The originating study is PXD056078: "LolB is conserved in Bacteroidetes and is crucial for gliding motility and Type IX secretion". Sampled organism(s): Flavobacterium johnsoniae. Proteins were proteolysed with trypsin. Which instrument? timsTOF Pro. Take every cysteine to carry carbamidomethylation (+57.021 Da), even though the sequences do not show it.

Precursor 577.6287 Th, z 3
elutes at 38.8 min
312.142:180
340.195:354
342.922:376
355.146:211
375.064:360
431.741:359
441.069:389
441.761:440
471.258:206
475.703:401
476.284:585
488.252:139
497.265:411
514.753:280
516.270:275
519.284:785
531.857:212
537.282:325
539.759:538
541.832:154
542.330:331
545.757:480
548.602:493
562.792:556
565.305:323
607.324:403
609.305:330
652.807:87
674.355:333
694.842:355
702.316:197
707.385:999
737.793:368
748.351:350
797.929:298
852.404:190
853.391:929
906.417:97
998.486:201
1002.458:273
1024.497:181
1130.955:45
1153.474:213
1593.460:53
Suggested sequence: AHGASLVATANMMLTSR 90%
Mods: none
Molecular formula: C71H123N23O23S2
Mass error: +2.3 ppm
Explained intensity: 26%
Bonds covered: 6 of 16
Annotated peaks:
312.142:180 (unknown)
340.195:354 (unknown)
342.922:376 (unknown)
355.146:211 (unknown)
375.064:360 (unknown)
431.741:359 (unknown)
441.069:389 (unknown)
441.761:440 (unknown)
471.258:206 (unknown)
475.703:401 (unknown)
476.284:585 (y4)
488.252:139 (b11-H2O²⁺)
497.265:411 (b11²⁺)
514.753:280 (unknown)
516.270:275 (unknown)
519.284:785 (unknown)
531.857:212 (unknown)
537.282:325 (b6)
539.759:538 (y10-NH3²⁺)
541.832:154 (unknown)
542.330:331 (unknown)
545.757:480 (unknown)
548.602:493 (unknown)
562.792:556 (unknown)
565.305:323 (unknown)
607.324:403 (y5)
609.305:330 (unknown)
652.807:87 (unknown)
674.355:333 (unknown)
694.842:355 (unknown)
702.316:197 (unknown)
707.385:999 (b8)
737.793:368 (unknown)
748.351:350 (unknown)
797.929:298 (unknown)
852.404:190 (y7)
853.391:929 (unknown)
906.417:97 (y8-NH3)
998.486:201 (unknown)
1002.458:273 (unknown)
1024.497:181 (y9)
1130.955:45 (unknown)
1153.474:213 (unknown)
1593.460:53 (unknown)